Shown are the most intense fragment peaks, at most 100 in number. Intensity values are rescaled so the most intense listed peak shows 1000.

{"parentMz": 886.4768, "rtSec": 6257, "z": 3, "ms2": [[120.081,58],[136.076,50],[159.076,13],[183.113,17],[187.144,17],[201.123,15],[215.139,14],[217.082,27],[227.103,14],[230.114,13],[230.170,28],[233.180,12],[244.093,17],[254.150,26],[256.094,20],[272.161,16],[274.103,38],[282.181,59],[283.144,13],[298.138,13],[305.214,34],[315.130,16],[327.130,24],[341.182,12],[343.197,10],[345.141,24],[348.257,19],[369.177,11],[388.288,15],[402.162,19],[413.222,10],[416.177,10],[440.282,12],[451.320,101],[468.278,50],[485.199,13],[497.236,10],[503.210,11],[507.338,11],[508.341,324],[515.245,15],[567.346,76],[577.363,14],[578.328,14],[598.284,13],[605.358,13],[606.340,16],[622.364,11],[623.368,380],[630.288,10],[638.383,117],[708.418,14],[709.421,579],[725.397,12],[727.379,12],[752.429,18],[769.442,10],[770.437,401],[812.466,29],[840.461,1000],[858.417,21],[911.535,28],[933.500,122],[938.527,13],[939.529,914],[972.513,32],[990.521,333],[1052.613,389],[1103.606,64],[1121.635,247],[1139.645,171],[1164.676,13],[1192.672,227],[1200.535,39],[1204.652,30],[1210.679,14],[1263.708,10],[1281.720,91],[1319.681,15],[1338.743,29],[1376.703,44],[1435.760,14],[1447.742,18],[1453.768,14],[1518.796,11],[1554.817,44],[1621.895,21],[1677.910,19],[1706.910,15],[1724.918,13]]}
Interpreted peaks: [(840.461, "b5+"), (939.529, "b6+"), (709.421, "b4+"), (770.437, "y4+"), (1052.613, "b7+"), (623.368, "y3+"), (990.521, "y6+"), (508.341, "y2+"), (1121.635, "b8-H2O+"), (1192.672, "b9-H2O+"), (1139.645, "b8+"), (933.500, "y5+"), (638.383, "b3+"), (451.320, "y1+"), (1281.720, "b10+"), (567.346, "b2+"), (1103.606, "y7+"), (120.081, "F immonium"), (468.278, "b1+"), (136.076, "Y immonium"), (1554.817, "b13+"), (1376.703, "y10+"), (274.103, "int. GDT"), (305.214, "cleaved tag"), (1204.652, "y8+"), (812.466, "a5+"), (1338.743, "b11+"), (911.535, "a6+"), (217.082, "int. DT"), (254.150, "int. LSA-H2O"), (345.141, "int. AGDT"), (256.094, "int. GDT-H2O"), (1447.742, "y11+"), (752.429, "y4-H2O+"), (244.093, "int. AGD"), (187.144, "int. TL-CO"), (183.113, "int. LS-H2O"), (606.340, "y3-NH3+"), (272.161, "int. LSA"), (315.130, "int. AAGD"), (1319.681, "y9+"), (201.123, "int. LS"), (1706.910, "b15-H2O+"), (1453.768, "b12+"), (1210.679, "b9+"), (1435.760, "b12-H2O+"), (215.139, "int. TL"), (159.076, "int. SA"), (1724.918, "b15+"), (230.114, "int. SAA"), (605.358, "y3-H2O+"), (440.282, "a1+"), (1263.708, "b10-H2O+"), (343.197, "int. LSAA")]
ID: [+304.2071]-YVAAMVLSAAGDTLGYFN[+0.9840]GK[+304.2071]
Reliability: 99%
Formula: C109[13C]14H191N23[15N]4O35S
Error: +0.7 ppm
Intensity explained: 91%
Bonds covered: 19 of 19
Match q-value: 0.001
Source protein: ADP-ribosylhydrolase ARH1 (Adprh, Q02589)
Protein's organism: Rattus norvegicus
Observed mass: 2656.409 Da

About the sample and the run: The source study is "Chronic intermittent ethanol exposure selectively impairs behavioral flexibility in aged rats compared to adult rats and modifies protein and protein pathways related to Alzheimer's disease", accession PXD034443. Derived from Rattus norvegicus. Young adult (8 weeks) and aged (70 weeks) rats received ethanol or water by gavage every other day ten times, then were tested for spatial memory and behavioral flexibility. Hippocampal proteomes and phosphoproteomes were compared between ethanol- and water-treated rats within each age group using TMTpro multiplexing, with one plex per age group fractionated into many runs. Recorded for this sample: material: hippocampus; time: young adult (8 weeks old at start); tmt mix: ethanol gavage and water gavage rats; fraction: 20. Proteins were subjected to digestion with trypsin. Spectra were acquired on Q Exactive HF.